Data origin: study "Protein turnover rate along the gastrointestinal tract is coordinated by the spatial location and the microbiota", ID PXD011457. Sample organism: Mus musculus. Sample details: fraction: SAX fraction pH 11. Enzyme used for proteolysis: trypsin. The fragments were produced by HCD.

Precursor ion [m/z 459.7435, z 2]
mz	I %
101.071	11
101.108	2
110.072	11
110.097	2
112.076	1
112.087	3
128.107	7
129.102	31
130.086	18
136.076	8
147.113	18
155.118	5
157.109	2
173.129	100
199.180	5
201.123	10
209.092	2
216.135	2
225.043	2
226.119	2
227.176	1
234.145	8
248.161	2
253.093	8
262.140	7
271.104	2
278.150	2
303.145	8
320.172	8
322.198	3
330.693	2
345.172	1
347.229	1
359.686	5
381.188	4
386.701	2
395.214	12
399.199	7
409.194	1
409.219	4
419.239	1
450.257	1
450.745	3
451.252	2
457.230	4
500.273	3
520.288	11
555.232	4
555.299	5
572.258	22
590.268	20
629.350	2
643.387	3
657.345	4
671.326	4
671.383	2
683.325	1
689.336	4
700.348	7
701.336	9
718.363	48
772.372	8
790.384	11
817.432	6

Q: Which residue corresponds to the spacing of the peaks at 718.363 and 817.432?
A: The match is valine (V): gap 99.069, residue mass 99.068.

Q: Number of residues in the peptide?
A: The peptide is 7 residues long.

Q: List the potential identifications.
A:
1. TVYRHDK, probability 0.99

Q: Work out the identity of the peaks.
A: {"imm K": 101.11, "imm H": 110.07, "imm R-NH3": 112.09, "y1-H2O": 129.10, "y1-NH3": 130.09, "imm Y": 136.08, "y1": 147.11, "a2": 173.13, "b2": 201.12, "int HD": 253.09, "y2": 262.14, "y4²⁺": 278.15, "b5-H2O²⁺": 320.17, "y5²⁺": 359.69, "y3-H2O": 381.19, "y3": 399.20, "int RHD": 409.19, "y6²⁺": 409.22, "int VYR": 419.24, "int YRH": 457.23, "b4": 520.29, "y4": 555.30, "int YRHD": 572.26, "a5": 629.35, "b5": 657.35, "y5-H2O": 700.35, "y5-NH3": 701.34, "y5": 718.36, "b6": 772.37, "y6": 817.43}

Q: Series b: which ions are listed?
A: b2, b4, b5 and b6.

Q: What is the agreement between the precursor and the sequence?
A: The calculated m/z is 459.7432, so the error is +0.6 ppm.